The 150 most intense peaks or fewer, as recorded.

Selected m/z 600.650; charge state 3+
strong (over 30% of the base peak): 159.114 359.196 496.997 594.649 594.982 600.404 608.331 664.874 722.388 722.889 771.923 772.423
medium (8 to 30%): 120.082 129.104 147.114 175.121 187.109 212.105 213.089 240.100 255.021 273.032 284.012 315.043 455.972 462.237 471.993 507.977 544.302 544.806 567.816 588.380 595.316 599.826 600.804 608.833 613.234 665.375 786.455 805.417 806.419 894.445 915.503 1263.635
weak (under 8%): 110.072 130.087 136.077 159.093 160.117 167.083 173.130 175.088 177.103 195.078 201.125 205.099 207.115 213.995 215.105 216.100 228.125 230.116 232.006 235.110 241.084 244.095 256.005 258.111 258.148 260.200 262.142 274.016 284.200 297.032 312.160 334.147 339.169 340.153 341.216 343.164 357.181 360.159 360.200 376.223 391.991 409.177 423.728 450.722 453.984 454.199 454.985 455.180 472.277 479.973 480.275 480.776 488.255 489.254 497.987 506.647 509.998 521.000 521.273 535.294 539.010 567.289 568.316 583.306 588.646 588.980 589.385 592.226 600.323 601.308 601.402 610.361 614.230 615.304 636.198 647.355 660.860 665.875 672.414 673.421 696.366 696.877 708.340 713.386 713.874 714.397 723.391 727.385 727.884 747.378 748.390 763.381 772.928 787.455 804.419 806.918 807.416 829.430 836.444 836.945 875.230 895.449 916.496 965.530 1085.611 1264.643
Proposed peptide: QEVDLQQLIRDSAER (99%)
Molecular formula: C74H126N24O28 | Bond coverage: 10 of 14 | Taxon: Homo sapiens | Order taken from the database: I9-D11, S12-E14
Peak annotations: prec-18(3+) isotope 594.98, prec-18(3+) 594.65, y12(2+) 722.39, y11(2+) 664.87, y13(2+) 771.92, y12(2+) isotope 722.89, y13(2+) isotope 772.42, y10(2+) 608.33, y11(2+) isotope 665.38, prec-18(3+) 2nd isotope 595.32, y9(2+) 544.30, y10(2+) isotope 608.83, y1 175.12, y4 462.24, b2-18 240.10, y9(2+) isotope 544.81, b4-17 455.18, y14(2+) 836.44, a2 230.12, y14(2+) isotope 836.95, y12(2+) 2nd isotope 723.39, b2-17 241.08, y13(2+) 2nd isotope 772.93, y7(2+) 423.73, b3-17 340.15, y12-17(2+) 713.87, b4-18 454.20, b2 258.11, y8(2+) 480.28, y12-18(2+) 713.39, b14-18(2+) 804.42, b3-18 339.17, y11(2+) 2nd isotope 665.88, y8(2+) isotope 480.78, y7-17 829.43, b3 357.18, b11-18(2+) 660.86, y9-18(2+) 535.29

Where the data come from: Source species: Homo sapiens. Protease: trypsin. The experiment used HCD for fragmentation.